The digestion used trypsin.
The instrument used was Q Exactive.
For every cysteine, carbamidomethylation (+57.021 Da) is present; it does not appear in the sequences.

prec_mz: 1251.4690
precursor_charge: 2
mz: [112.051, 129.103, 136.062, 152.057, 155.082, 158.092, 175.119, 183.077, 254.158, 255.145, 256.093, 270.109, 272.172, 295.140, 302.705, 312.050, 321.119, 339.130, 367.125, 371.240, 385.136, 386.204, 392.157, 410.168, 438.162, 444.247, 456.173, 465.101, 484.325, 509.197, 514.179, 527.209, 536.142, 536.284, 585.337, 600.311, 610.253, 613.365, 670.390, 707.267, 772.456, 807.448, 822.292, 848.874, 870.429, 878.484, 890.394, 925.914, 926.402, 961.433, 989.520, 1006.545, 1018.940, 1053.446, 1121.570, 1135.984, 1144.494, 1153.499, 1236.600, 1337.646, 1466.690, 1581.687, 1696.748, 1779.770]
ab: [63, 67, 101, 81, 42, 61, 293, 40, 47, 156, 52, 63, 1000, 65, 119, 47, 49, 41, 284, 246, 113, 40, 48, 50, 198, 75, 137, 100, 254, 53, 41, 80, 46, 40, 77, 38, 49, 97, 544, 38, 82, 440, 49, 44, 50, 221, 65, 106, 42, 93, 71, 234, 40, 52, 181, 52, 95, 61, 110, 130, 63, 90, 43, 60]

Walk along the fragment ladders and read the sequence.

With a charge of 2+, the precursor at m/z 1251.4690 amounts to 2500.923 Da as a neutral molecule.

y series, C-terminal end first, starting from the mass of water plus a proton (19.018):
y1 175.119: +156.101 = R
y2 272.172: +97.053 = P
y3 371.240: +99.068 = V
y4 484.325: +113.085 = L/I
y5 613.365: +129.040 = E
y6 670.390: +57.025 = G
y7 807.448: +137.058 = H
y8 878.484: +71.036 = A
y9 1006.545: +128.061 = Q
y10 1121.570: +115.025 = D
y11 1236.600: +115.030 = D
y12 1337.646: +101.046 = T
y13 1466.690: +129.044 = E
y15 1696.748: +230.058 = tentatively D + D
From the end of the y ladder to the whole peptide (MH+): 805.18 = an unresolved gap

So far the sequence reads <805.18><230.058>ETDDQAHGELVPR, with masses in place of the unread parts. Any L could be I.

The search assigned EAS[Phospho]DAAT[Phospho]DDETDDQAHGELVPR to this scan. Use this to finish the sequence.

EAS[Phospho]DAAT[Phospho] accounts for the 805.18 gap (calc. 805.193).
DD accounts for the 230.058 gap (calc. 230.054).
The whole peptide comes to 2500.927 Da, against 2500.923 measured.

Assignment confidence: very high, 99%
Fragment matches: y2 272.172, y6 670.390, y7 807.448, y1 175.119, y4 484.325, y3 371.240, y9 1006.545, y8 878.484, y10 1121.570, y2-NH3 255.145, b5-H3PO4 456.173, y12 1337.646, b4-H3PO4 385.136, y11 1236.600, y17-H3PO4++ 925.914, b4-H2O 465.101, y5 613.365, y18-H3PO4++ 961.433, b6-H3PO4 527.209, y9-NH3 989.520, y16-H3PO4++ 890.394, b3-H3PO4 270.109, y13 1466.690, y1-NH3 158.092, y16-H3PO4 1779.770, b5-H2O 536.142, y15++ 848.874, y15 1696.748, b2-H2O 183.077, y19-H3PO4++ 1018.940